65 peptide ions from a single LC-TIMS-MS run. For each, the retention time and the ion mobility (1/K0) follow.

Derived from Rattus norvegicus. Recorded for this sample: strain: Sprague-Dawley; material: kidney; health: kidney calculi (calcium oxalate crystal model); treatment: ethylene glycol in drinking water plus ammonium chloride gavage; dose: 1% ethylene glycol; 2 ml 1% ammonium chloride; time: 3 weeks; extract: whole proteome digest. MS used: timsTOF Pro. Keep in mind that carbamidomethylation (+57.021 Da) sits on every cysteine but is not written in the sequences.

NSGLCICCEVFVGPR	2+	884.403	62.5	1.102
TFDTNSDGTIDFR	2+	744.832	42.6	1.026
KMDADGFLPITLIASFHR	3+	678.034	79.9	0.991
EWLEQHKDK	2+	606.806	9.6	0.956
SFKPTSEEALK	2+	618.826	15.9	0.960
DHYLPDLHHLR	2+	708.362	29.0	1.026
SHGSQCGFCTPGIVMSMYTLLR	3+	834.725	80.0	1.120
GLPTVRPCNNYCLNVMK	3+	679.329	48.8	0.870
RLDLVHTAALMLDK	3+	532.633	66.7	0.853
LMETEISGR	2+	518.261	21.6	0.863
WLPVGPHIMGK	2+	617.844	52.0	0.980
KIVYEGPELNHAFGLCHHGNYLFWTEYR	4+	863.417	65.7	1.040
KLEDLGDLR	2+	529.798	28.8	0.893
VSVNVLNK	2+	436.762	25.5	0.801
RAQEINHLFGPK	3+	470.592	22.1	0.808
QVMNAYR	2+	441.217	11.7	0.805
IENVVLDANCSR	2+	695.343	32.3	0.999
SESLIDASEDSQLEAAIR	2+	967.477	62.0	1.170
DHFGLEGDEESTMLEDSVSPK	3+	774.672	57.2	0.963
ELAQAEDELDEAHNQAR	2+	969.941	26.2	1.152
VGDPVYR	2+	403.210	13.0	0.762
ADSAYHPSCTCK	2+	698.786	7.6	1.021
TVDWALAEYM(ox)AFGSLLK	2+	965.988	82.5	1.186
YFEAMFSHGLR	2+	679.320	52.3	1.031
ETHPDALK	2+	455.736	7.7	0.810
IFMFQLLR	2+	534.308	80.0	0.900
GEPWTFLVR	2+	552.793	72.0	0.902
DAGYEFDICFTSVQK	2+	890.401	70.6	1.119
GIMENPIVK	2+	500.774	39.0	0.850
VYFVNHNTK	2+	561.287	12.8	0.913
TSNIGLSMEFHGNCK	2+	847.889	36.3	1.157
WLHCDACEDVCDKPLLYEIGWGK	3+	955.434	70.3	1.050
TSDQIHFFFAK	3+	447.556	55.2	0.830
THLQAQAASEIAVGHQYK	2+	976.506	24.1	1.232
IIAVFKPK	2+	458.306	29.6	0.838
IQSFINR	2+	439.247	25.7	0.794
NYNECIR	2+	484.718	11.2	0.859
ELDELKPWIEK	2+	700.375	53.8	1.038
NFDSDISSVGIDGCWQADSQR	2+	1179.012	61.8	1.251
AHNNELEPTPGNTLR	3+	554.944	20.2	0.838
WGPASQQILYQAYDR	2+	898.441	58.5	1.118
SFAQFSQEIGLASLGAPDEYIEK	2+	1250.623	79.8	1.334
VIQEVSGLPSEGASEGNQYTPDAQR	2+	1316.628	43.2	1.317
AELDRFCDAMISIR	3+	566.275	59.7	0.855
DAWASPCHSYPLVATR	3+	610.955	46.3	0.886
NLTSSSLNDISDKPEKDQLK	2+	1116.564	29.6	1.271
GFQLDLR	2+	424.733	46.1	0.814
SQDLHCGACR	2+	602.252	6.5	0.931
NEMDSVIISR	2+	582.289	36.1	0.932
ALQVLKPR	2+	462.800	18.0	0.874
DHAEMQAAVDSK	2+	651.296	10.0	0.969
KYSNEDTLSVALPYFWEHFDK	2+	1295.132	79.0	1.361
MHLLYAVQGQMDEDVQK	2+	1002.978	49.3	1.185
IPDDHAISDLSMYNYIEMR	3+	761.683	73.5	0.956
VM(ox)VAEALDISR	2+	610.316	47.1	0.937
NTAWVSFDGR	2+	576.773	44.9	0.896
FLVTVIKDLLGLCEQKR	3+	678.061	80.2	0.986
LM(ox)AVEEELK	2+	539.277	42.3	0.894
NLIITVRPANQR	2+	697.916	32.6	1.047
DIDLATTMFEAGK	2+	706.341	70.8	0.992
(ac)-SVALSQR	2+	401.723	16.2	0.784
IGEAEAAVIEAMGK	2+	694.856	60.2	1.013
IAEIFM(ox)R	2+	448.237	34.4	0.800
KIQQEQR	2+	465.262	4.9	0.804
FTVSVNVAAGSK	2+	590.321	39.6	0.925